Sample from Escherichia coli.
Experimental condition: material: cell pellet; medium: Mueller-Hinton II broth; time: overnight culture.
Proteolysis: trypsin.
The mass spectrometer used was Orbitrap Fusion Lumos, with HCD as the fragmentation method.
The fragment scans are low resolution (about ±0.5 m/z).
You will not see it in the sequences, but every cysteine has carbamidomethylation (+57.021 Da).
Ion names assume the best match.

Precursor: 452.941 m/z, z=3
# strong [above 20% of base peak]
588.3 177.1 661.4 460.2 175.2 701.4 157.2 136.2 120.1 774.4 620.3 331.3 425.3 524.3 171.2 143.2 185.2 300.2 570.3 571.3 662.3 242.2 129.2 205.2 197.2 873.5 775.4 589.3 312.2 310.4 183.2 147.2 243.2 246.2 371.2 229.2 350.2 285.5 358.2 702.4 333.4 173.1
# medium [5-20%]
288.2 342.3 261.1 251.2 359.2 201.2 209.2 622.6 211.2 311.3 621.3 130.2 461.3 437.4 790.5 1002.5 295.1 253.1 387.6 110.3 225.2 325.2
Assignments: y1 = 175.2, y2 = 312.2, y3 = 425.3, y4 = 524.3, y5 = 661.4, y5++ = 331.3, y6 = 774.4, y6++ = 387.6, y7 = 873.5, y7++ = 437.4, y8 = 1002.5, y11++ = 622.6, b2 = 185.2, b3 = 242.2, y2-NH3 = 295.1, a2 or y1-H2O = 157.2, y5 13C = 662.3, y6 13C = 775.4
Ranking:
* LAGLEVIHVIHR: 99%
Modified residues: none; Theoretical neutral mass: 1355.8038 Da; Share of listed intensity explained: 33%; Cleavages seen: 11 of 11; Protein: GIY-YIG domain-containing protein (Z0319, A0A9Q7EI50); Protein positions: 69-80; Organism: Escherichia coli; Neutral mass: 1355.801 Da